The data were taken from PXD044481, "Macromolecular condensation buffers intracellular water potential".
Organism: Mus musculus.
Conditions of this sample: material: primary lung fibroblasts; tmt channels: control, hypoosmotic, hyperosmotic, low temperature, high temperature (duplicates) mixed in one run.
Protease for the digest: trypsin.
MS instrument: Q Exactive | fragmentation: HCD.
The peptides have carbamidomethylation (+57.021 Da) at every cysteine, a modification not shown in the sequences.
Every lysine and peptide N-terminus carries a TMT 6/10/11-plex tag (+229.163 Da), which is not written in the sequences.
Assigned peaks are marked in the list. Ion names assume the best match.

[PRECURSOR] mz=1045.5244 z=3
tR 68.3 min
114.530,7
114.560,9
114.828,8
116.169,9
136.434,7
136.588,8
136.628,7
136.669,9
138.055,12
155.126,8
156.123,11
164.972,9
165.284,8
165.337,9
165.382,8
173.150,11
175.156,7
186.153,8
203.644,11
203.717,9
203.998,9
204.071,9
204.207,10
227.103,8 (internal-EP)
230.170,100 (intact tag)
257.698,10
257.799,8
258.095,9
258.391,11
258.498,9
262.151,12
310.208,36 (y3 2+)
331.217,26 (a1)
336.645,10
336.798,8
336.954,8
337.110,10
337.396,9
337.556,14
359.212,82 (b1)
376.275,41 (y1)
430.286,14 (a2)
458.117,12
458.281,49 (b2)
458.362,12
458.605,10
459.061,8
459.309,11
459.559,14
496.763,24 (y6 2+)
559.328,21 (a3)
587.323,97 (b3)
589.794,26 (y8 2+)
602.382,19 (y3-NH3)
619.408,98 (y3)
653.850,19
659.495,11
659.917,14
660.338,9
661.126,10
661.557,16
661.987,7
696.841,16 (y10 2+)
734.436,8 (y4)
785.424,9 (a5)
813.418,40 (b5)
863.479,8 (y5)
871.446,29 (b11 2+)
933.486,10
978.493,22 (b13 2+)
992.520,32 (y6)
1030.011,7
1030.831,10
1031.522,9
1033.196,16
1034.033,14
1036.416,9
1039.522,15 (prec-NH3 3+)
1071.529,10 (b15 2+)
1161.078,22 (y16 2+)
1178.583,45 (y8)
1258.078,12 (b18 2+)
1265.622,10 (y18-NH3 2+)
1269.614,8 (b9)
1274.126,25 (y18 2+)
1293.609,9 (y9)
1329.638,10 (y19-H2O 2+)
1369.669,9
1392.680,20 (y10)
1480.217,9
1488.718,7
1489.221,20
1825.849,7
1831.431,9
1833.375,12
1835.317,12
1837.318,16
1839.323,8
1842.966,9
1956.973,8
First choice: EVEPEPTEEKDVDADEEDSRK selected as M+1
Match probability: 0.99
Competing matches: n/a
PTMs: only the fixed ones; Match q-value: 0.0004; Source protein: Eukaryotic translation initiation factor 2 subunit 2 (Eif2s2, Q99L45); Position in protein: 43-63; Neutral mass: 3133.551 Da (M+1 peak); Order taken from the database: P4-E5, P6-E9, K10-D11, A14-D15, S19-R20